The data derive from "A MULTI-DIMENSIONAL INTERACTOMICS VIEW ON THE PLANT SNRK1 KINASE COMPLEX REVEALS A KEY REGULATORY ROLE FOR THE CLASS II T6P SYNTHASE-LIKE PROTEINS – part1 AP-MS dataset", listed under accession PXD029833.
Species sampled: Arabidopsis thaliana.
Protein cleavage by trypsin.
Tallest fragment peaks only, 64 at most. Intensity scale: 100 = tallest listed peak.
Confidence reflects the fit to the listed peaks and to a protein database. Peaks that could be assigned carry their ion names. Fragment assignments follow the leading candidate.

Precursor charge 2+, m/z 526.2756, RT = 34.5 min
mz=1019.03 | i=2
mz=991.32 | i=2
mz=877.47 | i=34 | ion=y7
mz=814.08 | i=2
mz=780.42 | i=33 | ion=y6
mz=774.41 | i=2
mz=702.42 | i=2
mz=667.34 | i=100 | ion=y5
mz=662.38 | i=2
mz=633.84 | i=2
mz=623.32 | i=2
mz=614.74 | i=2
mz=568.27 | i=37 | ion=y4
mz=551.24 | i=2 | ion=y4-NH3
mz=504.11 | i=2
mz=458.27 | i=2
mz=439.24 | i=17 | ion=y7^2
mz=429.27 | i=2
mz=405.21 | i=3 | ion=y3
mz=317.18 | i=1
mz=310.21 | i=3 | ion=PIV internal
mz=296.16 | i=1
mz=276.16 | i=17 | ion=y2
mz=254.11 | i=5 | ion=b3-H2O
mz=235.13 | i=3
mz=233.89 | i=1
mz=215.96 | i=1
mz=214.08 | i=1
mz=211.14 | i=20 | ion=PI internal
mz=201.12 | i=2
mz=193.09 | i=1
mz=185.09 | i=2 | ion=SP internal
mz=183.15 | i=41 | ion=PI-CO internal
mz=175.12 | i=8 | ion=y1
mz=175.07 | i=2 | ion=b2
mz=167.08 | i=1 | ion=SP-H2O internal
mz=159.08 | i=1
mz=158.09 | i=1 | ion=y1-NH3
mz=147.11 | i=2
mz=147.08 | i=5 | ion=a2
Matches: {"SSPIVYETR": "99%"}
PTMs: none
Formula: C46H74N12O16
Monoisotopic mass: 1050.5346 Da
Mass error: +2.0 ppm
Share of listed intensity explained: 90%
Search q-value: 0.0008
Precursor neutral mass: 1050.537 Da
Residues whose order the peaks leave open: none